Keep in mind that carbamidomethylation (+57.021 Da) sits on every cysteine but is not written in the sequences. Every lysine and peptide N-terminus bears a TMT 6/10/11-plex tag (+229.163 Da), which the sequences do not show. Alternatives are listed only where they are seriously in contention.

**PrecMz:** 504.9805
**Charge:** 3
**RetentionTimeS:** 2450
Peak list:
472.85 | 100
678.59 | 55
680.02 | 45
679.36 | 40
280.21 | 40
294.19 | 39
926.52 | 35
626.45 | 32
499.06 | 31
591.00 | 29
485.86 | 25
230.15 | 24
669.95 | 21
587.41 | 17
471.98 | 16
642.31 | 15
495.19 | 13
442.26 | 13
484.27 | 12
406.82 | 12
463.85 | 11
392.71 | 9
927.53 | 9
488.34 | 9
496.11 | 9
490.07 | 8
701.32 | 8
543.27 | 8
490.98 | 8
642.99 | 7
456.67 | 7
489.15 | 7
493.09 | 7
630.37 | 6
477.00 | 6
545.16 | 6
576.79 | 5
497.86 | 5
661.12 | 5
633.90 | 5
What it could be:
  KPGAASPLASR (confidence 0.99)
Chemical formula: C61[13C]8H119N17[15N]2O18
Monoisotopic mass: 1511.9190 Da
Precursor error: +0.5 ppm
Protein match: Protocadherin gamma-C3 (PCDHGC3, Q9UN70)
Stretches of unproven order: P2-A4, P7-L8
Fragment annotation: 543.27 (y5); 630.37 (y6 +S); 701.32 (y7 +A); 926.52 (y10 +PGA); 463.85 (y10^2); 587.41 (b1 +K); 294.19 (b1^2); 442.26 (b5^2); 485.86 (b6^2 +S); 591.00 (b8^2 +PL); 626.45 (b9^2 +A); 669.95 (b10^2 +S); 477.00 (b6-H2O^2); 661.12 (b10-H2O^2); 406.82 (b4^2 or y9-NH3^2); 499.06 (p-H2O^3); 927.53 (y10+i)

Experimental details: This sample is of Homo sapiens origin. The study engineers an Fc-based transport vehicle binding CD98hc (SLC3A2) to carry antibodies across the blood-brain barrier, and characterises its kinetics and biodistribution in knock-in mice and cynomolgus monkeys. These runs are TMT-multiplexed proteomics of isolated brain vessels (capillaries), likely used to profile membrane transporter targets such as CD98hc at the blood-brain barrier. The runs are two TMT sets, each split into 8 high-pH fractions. The sample was digested using trypsin. Instrument = Orbitrap Fusion; fragmentation = CID. The fragment scans are low resolution (about ±0.5 m/z).